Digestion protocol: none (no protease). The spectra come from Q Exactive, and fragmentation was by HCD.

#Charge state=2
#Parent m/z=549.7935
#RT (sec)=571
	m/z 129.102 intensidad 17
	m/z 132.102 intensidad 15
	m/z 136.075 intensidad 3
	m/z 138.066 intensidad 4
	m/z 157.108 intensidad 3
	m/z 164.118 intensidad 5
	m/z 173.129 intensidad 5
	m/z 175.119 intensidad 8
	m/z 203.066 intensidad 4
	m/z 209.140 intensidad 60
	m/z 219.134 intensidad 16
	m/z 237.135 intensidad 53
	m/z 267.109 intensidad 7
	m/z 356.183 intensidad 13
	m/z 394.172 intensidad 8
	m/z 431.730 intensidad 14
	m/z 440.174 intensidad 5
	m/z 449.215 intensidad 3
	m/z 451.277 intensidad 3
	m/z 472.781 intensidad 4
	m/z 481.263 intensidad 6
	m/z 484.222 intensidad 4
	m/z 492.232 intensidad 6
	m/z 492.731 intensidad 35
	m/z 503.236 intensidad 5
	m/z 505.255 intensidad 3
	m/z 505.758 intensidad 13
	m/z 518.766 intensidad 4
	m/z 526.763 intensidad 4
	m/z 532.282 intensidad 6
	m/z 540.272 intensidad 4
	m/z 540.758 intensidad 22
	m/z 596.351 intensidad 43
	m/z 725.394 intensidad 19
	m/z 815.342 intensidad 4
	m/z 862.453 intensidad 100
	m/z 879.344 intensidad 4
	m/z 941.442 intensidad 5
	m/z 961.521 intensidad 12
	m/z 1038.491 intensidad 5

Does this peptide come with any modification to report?
No, there is none to report.

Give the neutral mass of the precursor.
It comes to 1097.572 Da, via (m/z − 1.00728) × 2.

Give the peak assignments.
175.119: y1 | 596.351: y5 | 725.394: y6 | 862.453: y7 | 431.730: y7(2+) | 961.521: y8 | 481.263: y8(2+) | 237.135: b2 | 503.236: b4 | 157.108: y1-18 | 356.183: b3-18 | 209.140: a2 | 267.109: HE internal

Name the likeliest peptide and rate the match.
HVHEPNPLR
Estimated confidence: high
Not ruled out: -

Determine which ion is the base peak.
The signal at m/z 862.453 corresponds to y7, namely the last 7 residues (HEPNPLR), charge 1+.

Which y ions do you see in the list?
y1, y5, y6, y7 and y8.